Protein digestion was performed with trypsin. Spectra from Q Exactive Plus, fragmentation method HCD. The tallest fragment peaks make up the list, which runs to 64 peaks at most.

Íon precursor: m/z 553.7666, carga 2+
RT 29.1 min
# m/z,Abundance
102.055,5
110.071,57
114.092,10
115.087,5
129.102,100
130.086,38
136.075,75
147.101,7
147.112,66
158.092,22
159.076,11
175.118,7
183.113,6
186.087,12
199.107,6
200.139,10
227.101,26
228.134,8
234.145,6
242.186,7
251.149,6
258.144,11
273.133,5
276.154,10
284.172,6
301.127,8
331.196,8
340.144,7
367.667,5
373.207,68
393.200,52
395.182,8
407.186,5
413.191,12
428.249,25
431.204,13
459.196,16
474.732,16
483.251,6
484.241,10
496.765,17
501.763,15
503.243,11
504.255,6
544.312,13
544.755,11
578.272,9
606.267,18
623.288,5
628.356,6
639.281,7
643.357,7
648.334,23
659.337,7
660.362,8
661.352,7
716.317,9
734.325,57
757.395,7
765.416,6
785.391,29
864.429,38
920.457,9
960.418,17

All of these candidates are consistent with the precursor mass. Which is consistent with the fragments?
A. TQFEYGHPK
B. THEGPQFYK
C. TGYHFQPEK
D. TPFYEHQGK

(C)

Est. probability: 99%
What each peak is:
- 102.055: immonium E
- 110.071: immonium H
- 129.102: y1-H2O+
- 130.086: y1-NH3+
- 136.075: immonium Y
- 147.112: y1+
- 159.076: b2+
- 199.107: internal-PE-CO
- 227.101: internal-PE
- 258.144: y2-H2O+
- 273.133: internal-YH-CO
- 276.154: y2+
- 301.127: internal-YH
- 367.667: b6++
- 373.207: y3+
- 393.200: y6++
- 407.186: b7-H2O++
- 413.191: internal-HFQ
- 431.204: a4+
- 459.196: b4+
- 474.732: y7++
- 483.251: y4-H2O+
- 484.241: y4-NH3+
- 503.243: y8++
- 578.272: a5+
- 606.267: b5+
- 648.334: y5+
- 716.317: b6-H2O+
- 734.325: b6+
- 785.391: y6+
- 960.418: b8+